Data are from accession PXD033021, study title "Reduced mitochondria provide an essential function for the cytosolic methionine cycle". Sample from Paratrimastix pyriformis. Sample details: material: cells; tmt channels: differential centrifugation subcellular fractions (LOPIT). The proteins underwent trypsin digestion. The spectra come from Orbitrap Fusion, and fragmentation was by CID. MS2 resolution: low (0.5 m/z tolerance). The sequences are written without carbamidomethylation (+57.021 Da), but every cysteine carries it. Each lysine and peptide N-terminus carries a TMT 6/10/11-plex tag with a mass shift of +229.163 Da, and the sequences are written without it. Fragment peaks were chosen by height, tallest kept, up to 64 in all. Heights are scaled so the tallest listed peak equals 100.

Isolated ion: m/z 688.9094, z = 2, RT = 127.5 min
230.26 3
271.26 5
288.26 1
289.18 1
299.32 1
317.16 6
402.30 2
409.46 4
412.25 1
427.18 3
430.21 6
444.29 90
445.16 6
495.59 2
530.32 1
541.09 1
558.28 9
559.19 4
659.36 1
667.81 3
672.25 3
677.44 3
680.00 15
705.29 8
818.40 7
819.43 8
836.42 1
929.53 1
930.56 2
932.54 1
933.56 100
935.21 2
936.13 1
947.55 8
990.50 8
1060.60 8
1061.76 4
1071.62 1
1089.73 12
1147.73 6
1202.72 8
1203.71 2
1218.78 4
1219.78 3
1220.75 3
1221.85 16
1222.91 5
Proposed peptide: SLQFLDGVLR
Confidence: 0.99
Molecular formula: C60[13C]4H106N15[15N]O17
Calculated mass: 1375.8026 Da
Precursor error: +1.2 ppm
Intensity explained: 81%
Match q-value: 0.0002
Organism: Paratrimastix pyriformis
Measured neutral mass: 1375.804 Da
Order not fixed by the main ion series: none
Identified fragments:
230.26 3 unassigned
271.26 5 unassigned
288.26 1 unassigned
289.18 1 unassigned
299.32 1 unassigned
317.16 6 b1
402.30 2 a2
409.46 4 unassigned
412.25 1 unassigned
427.18 3 y4-NH3
430.21 6 b2
444.29 90 y4
445.16 6 y4 iso1
495.59 2 unassigned
530.32 1 unassigned
541.09 1 unassigned
558.28 9 b3
559.19 4 unassigned
659.36 1 unassigned
667.81 3 unassigned
672.25 3 y6
677.44 3 a4
680.00 15 parent-H2O++
705.29 8 b4
818.40 7 b5
819.43 8 y7
836.42 1 unassigned
929.53 1 unassigned
930.56 2 unassigned
932.54 1 unassigned
933.56 100 b6
935.21 2 unassigned
936.13 1 unassigned
947.55 8 y8
990.50 8 b7
1060.60 8 y9
1061.76 4 y9 iso1
1071.62 1 unassigned
1089.73 12 b8
1147.73 6 unassigned
1202.72 8 b9
1203.71 2 b9 iso1
1218.78 4 unassigned
1219.78 3 unassigned
1220.75 3 unassigned
1221.85 16 unassigned
1222.91 5 unassigned